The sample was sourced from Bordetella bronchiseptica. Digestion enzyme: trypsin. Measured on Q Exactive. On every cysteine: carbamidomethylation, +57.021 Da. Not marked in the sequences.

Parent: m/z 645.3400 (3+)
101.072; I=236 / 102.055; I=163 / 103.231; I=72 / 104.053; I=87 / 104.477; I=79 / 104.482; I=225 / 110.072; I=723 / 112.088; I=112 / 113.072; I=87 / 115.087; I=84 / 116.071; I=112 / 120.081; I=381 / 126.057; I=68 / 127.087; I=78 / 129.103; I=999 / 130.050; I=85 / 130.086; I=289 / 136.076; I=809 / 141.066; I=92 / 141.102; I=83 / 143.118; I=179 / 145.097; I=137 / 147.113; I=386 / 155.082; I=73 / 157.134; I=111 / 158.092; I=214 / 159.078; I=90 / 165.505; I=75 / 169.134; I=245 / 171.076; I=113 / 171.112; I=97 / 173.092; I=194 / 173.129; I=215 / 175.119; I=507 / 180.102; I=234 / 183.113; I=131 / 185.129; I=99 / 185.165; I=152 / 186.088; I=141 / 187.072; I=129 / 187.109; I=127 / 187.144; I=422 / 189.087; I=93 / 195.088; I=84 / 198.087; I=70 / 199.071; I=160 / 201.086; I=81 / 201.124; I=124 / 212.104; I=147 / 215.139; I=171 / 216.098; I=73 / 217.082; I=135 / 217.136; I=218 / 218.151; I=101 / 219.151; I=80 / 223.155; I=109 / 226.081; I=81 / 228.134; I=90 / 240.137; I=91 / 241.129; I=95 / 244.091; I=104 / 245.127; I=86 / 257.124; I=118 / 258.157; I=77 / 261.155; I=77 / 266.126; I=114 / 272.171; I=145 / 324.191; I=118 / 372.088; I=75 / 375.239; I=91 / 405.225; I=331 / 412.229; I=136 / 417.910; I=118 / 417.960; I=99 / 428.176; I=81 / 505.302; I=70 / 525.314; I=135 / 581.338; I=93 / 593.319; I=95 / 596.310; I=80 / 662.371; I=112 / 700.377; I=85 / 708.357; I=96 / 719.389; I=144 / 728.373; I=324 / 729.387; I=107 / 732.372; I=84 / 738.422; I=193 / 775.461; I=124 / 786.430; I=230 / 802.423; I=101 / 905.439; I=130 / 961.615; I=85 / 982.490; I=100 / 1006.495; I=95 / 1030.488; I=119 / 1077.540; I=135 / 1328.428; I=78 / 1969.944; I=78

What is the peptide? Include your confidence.
1. TRFPPEPNGYLHIGHAK | 0.99

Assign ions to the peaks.
129.103 is y1-H2O, 136.076 is Y immonium, 110.072 is H immonium, 147.113 is y1, 120.081 is F immonium, 405.225 is b3, 728.373 is b6, 130.086 is y1-NH3, 102.055 is E immonium, 412.229 is y4, 525.314 is y5, 775.461 is y7, 201.124 is y2-NH3, 266.126 is GHA internal, 662.371 is y6, 112.088 is R-NH3 immonium, 218.151 is y2, 708.357 is y13-NH3 2+, 241.129 is b2-NH3, 700.377 is a6, 258.157 is b2

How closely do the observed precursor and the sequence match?
The error is +1.2 ppm relative to the theoretical m/z of 645.3392.

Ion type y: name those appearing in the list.
y1, y2, y4, y5, y6 and y7.

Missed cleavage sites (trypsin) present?
Missed cleavages: 1; C-terminal to R2.

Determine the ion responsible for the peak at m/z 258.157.
mz=258.157; ion=b2; description=the first 2 residues (TR), charge 1+